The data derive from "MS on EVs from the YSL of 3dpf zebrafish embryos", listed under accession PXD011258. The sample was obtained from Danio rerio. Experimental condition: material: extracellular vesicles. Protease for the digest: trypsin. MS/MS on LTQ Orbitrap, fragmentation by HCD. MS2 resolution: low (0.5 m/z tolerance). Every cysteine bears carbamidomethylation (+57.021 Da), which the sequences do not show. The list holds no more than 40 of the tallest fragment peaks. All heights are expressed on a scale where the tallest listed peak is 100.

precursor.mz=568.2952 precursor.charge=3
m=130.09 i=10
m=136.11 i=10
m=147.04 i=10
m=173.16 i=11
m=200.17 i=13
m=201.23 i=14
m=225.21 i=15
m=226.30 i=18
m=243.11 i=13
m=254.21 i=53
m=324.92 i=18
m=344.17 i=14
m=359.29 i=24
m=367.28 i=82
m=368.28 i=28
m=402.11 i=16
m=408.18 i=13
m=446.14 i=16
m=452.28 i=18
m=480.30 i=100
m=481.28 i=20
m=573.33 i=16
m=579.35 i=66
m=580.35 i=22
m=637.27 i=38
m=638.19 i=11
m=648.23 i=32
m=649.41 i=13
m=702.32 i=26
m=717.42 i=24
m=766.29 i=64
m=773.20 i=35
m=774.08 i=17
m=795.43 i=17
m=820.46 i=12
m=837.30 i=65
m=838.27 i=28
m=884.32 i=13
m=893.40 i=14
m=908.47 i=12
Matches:
* [+26.0157]-VQLIVSSIAENDNM[+15.9949]K (confidence 90%)
PTMs: an acetaldehyde adduct on the N-terminus and oxidation on M14
Theoretical neutral mass: 1701.8607 Da
Matched intensity: 63%
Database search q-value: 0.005
Peak annotations:
m=130.09 i=10 y1-NH3
m=136.11 i=10 unassigned
m=147.04 i=10 y1
m=173.16 i=11 unassigned
m=200.17 i=13 unassigned
m=201.23 i=14 unassigned
m=225.21 i=15 unassigned
m=226.30 i=18 unassigned
m=243.11 i=13 unassigned
m=254.21 i=53 b2
m=324.92 i=18 unassigned
m=344.17 i=14 unassigned
m=359.29 i=24 unassigned
m=367.28 i=82 b3
m=368.28 i=28 b3 M+1
m=402.11 i=16 unassigned
m=408.18 i=13 y3
m=446.14 i=16 unassigned
m=452.28 i=18 a4
m=480.30 i=100 b4
m=481.28 i=20 b4 M+1
m=573.33 i=16 unassigned
m=579.35 i=66 b5
m=580.35 i=22 b5 M+1
m=637.27 i=38 y5
m=638.19 i=11 y5 M+1
m=648.23 i=32 b12++
m=649.41 i=13 unassigned
m=702.32 i=26 unassigned
m=717.42 i=24 unassigned
m=766.29 i=64 y6
m=773.20 i=35 unassigned
m=774.08 i=17 unassigned
m=795.43 i=17 unassigned
m=820.46 i=12 unassigned
m=837.30 i=65 y7
m=838.27 i=28 y7 M+1
m=884.32 i=13 unassigned
m=893.40 i=14 unassigned
m=908.47 i=12 unassigned